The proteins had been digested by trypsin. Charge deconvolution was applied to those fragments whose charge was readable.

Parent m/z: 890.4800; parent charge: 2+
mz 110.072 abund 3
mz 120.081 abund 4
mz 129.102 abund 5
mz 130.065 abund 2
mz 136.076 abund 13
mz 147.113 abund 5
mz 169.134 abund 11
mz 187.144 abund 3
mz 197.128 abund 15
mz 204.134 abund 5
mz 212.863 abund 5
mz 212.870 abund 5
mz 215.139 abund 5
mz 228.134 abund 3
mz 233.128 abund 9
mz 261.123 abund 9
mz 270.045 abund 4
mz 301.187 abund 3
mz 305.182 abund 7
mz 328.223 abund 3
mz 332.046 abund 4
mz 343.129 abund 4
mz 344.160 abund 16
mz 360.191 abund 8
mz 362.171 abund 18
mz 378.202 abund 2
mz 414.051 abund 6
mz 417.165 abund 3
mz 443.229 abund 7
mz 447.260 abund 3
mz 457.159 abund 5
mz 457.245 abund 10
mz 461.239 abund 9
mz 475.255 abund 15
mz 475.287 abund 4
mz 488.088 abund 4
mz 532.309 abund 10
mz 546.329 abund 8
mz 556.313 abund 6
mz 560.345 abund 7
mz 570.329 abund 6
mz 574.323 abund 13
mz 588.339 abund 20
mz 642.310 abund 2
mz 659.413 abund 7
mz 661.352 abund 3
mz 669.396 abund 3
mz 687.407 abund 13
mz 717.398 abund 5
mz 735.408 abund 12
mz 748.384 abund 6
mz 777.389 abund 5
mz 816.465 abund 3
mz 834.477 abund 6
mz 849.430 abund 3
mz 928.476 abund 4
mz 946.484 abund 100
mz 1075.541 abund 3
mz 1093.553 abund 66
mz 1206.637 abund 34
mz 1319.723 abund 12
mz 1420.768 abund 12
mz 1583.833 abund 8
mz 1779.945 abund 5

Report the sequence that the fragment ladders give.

The precursor m/z of 890.4800 at charge 2+ translates to a neutral mass of 1778.945 Da.

The y ladder begins at 19.018 (water plus a proton) and is read from the C-terminus:
y1 147.113: +128.095 = K
y2 204.134: +57.021 = G
y3 305.182: +101.048 = T
y5 475.287: +170.105 = maybe A + V, or G + L/I; order not shown
y6 532.309: +57.022 = G
y7 661.352: +129.043 = E
y8 748.384: +87.032 = S
y9 849.430: +101.046 = T
y10 946.484: +97.054 = P
y11 1093.553: +147.069 = F
y12 1206.637: +113.084 = L/I
y13 1319.723: +113.086 = L/I
y14 1420.768: +101.045 = T
y15 1583.833: +163.065 = Y
Step from the last y ion to MH+: 196.12 = maybe P + V; order not shown

b ions read from the N-terminal end; the starting point is a proton (1.007):
b2 197.128: +196.121 = maybe P + V; order not shown
b3 360.191: +163.063 = Y
b4 461.239: +101.048 = T
b5 574.323: +113.084 = L/I
b6 687.407: +113.084 = L/I
b7 834.477: +147.070 = F

That gives [gap 196.121]YTLLFPTSEG[gap 170.105]TGK; these steps do not settle the rest. Each L may be isoleucine.

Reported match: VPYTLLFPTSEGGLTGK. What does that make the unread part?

196.121: VP, 196.121 by calculation
170.105: GL, 170.106 by calculation
The peptide's calculated mass is 1778.945 Da.

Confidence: 0.99
Marked peaks: 147.113 [y1]; 204.134 [y2]; 305.182 [y3]; 475.287 [y5]; 532.309 [y6]; 661.352 [y7]; 748.384 [y8]; 849.430 [y9]; 946.484 [y10]; 1093.553 [y11]; 1206.637 [y12]; 1319.723 [y13]; 1420.768 [y14]; 1583.833 [y15]; 197.128 [b2]; 360.191 [b3]; 461.239 [b4]; 574.323 [b5]; 687.407 [b6]; 834.477 [b7]; 129.102 [y1-H2O]; 928.476 [y10-H2O]; 1075.541 [y11-H2O]; 443.229 [b4-H2O]; 556.313 [b5-H2O]; 669.396 [b6-H2O]; 816.465 [b7-H2O]; 169.134 [a2]; 546.329 [a5]; 659.413 [a6]; 1779.945 [precursor]; 187.144 [int TL-CO]; 215.139 [int TL]; 228.134 [int GGL]; 233.128 [int PY-CO]; 261.123 [int PY]; 328.223 [int TLL]; 344.160 [int PYT-H2O]; 362.171 [int PYT]; 378.202 [int YTL]; 475.255 [int PYTL]; 588.339 [int PYTLL]; 735.408 [int PYTLLF]; 120.081 [immonium F]; 136.076 [immonium Y]